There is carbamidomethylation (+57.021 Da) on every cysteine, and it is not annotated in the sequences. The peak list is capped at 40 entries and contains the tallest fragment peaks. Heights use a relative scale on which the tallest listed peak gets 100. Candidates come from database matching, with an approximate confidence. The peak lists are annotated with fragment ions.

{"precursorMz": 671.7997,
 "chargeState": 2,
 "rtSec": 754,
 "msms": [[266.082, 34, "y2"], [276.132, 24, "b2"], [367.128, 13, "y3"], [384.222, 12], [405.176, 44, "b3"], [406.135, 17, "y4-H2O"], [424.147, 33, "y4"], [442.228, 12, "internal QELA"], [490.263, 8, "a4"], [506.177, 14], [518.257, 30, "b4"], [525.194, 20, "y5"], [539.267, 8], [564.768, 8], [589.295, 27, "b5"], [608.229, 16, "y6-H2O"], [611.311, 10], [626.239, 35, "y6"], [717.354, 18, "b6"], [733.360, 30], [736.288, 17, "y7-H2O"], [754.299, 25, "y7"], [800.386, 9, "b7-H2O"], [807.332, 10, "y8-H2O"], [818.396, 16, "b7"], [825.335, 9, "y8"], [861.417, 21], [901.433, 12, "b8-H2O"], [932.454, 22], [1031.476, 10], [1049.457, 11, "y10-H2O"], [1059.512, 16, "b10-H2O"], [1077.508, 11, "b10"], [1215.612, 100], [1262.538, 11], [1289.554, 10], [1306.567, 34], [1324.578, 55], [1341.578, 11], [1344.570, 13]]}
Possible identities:
#1 FQELAQTTGTSC (almost certain)
Error: -1.7 ppm
Intensity explained: 56%
Bonds covered: 9 of 11
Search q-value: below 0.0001
Protein: Branched-chain-amino-acid aminotransferase (ilvE, B2UQ25)
Location: 277-288
Protein's organism: Akkermansia muciniphila
Neutral mass: 1341.585 Da

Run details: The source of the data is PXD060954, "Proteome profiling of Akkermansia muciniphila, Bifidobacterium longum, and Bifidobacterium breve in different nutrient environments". Organism(s): Akkermansia muciniphila ATCC BAA-835. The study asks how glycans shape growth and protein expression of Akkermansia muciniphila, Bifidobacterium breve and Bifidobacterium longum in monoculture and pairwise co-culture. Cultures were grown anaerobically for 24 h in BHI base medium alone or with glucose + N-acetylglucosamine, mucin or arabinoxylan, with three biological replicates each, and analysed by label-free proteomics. Sample conditions: strain: ATCC BAA-835; treatment: monoculture; medium: BHI base medium; material: cell pellet; time: 24 h. Enzyme used for proteolysis: trypsin. Note that the instrument was timsTOF Pro.